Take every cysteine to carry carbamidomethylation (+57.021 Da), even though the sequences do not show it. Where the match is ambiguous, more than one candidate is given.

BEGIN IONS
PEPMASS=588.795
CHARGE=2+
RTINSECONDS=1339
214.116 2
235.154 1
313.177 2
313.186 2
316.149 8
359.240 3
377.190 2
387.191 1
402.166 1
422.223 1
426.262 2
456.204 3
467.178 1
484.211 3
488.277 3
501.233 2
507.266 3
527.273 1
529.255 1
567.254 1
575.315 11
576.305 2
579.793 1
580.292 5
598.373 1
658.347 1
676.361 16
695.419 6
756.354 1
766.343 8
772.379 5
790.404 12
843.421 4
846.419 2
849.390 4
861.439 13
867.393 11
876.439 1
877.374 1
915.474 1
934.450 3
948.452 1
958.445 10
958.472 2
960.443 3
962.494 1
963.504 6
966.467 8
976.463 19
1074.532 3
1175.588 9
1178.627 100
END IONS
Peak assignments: y3 +AIR at 359.24, y4 +E at 488.28, y5 +S at 575.32, y6 +T at 676.36, y7 +N at 790.40, y8 +A at 861.44, y9 +D at 976.46, b3 +SLD at 316.15, b4 +A at 387.19, b5 +N at 501.23, y6-H2O at 658.35, y8-H2O at 843.42, y8-H2O 2+ at 422.22, y9-H2O at 958.47, b5-NH3 at 484.21, precursor-H2O 2+ at 579.79, precursor-NH3 2+ at 580.29
Best hit: SLDANTSEAIR, almost certain, 99%
Modifications: none
Molecular formula: C47H81N15O20
Theoretical neutral mass: 1175.5782 Da
Cleavages seen: 7 of 10
Measured neutral mass: 1175.575 Da
Peptide ends: one end was not made by the enzyme

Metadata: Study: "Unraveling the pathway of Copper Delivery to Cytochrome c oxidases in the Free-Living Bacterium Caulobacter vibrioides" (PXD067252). Biological source: Caulobacter vibrioides NA1000. Sample details: strain: NA1000; material: whole cells. Digestion of the proteins employed trypsin. Measured on timsTOF Pro.